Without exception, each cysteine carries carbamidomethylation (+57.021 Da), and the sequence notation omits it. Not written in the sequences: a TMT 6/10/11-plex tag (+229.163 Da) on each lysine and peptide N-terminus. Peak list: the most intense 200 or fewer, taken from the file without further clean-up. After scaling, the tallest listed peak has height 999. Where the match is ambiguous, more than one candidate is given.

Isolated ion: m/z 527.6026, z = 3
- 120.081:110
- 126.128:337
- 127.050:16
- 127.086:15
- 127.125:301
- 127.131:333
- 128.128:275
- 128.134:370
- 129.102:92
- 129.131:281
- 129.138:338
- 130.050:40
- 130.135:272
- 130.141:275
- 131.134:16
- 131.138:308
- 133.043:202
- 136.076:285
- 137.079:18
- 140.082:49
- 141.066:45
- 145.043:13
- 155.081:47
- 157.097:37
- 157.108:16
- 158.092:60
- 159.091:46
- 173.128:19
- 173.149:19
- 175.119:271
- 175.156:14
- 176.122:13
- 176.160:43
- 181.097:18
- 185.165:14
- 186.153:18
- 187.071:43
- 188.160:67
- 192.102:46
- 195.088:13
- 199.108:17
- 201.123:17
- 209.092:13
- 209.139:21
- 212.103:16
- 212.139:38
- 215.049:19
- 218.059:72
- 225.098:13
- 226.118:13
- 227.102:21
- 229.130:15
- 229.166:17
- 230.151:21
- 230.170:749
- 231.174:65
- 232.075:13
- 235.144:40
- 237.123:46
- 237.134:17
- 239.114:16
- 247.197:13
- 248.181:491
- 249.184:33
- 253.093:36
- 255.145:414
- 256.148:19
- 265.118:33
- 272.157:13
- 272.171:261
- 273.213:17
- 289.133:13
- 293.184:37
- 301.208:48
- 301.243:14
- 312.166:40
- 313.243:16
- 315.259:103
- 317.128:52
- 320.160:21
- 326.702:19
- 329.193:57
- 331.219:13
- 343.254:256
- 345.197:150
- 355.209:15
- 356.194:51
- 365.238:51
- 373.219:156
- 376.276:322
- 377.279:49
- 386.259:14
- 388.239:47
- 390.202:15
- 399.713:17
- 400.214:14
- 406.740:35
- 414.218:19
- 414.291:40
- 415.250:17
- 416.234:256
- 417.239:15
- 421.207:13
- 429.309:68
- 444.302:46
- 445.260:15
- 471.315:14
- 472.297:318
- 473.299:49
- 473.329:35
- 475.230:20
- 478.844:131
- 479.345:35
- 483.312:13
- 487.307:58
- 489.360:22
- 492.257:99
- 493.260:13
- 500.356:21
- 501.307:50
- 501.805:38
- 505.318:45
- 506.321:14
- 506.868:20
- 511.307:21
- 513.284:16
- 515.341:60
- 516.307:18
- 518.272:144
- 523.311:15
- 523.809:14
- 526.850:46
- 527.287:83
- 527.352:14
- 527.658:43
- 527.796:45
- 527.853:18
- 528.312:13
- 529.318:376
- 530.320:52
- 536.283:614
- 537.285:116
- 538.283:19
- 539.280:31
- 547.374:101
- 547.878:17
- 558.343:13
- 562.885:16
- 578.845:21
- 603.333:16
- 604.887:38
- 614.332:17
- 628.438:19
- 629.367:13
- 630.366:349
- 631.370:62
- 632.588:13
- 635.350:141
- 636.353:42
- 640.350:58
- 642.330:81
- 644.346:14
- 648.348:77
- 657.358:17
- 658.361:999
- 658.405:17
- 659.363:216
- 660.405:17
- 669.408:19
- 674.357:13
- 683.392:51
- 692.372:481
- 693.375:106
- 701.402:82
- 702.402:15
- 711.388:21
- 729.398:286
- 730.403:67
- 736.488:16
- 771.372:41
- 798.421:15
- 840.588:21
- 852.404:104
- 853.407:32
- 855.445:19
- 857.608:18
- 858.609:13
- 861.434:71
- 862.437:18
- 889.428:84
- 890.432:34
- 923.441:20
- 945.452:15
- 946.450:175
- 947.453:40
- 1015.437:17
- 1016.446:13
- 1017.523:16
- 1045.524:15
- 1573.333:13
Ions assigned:
175.119  y1
272.171  y2
373.219  y3
536.283  y4
635.350  y5
692.372  y6
852.404  y7
923.441  y8
343.254  b1
472.297  b2
529.318  b3
658.361  b4
729.398  b5
889.428  b6
946.450  b7
1045.524  b8
157.108  y1-H2O
158.092  y1-NH3
255.145  y2-NH3
355.209  y3-H2O
356.194  y3-NH3
518.272  y4-H2O
674.357  y6-H2O
511.307  b3-H2O
640.350  b4-H2O
711.388  b5-H2O
315.259  a1
444.302  a2
630.366  a4
701.402  a5
861.434  a6
1017.523  a8
129.102  int. GV-CO
157.097  int. GV
181.097  int. TP-H2O
187.071  int. EG
199.108  int. TP
218.059  int. CG
232.075  int. AC
237.123  int. YT-CO
265.118  int. YT
317.128  int. CGV
320.160  int. GVY
421.207  int. GVYT
133.043  C(cam) immonium
136.076  Y immonium
230.170  tag ion
126.128  reporter ion
127.125  reporter ion
127.131  reporter ion
128.128  reporter ion
128.134  reporter ion
129.131  reporter ion
129.138  reporter ion
130.135  reporter ion
130.141  reporter ion
131.134  reporter ion
131.138  reporter ion
137.079  Y immonium M+1
176.122  y1 M+1
231.174  tag ion M+1
256.148  y2-NH3 M+1
473.299  b2 M+1
530.320  b3 M+1
537.285  y4 M+1
631.370  a4 M+1
636.353  y5 M+1
659.363  b4 M+1
693.375  y6 M+1
702.402  a5 M+1
730.403  b5 M+1
853.407  y7 M+1
862.437  a6 M+1
890.432  b6 M+1
947.453  b7 M+1
Rank 1: LEGEACGVYTPR - firm, 99%
Modifications: only the fixed ones | Backbone bonds with an ion: 11 of 11 | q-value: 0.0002 | From protein: Insulin-like growth factor-binding protein 2 (IGFBP2, P18065) | Location: 93-104 | Protein's organism: Homo sapiens | Measured neutral mass: 1579.786 Da

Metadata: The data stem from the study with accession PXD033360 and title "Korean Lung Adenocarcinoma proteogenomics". The sample material stems from Homo sapiens. Recorded for this sample: material: lung tissue; clinical group: never-smoker lung adenocarcinoma without EGFR or ALK alteration; extract: tryptic peptides, high-pH reversed-phase fraction, global proteome; fraction: 1. The protease used was trypsin. Acquisition: HCD on Q Exactive.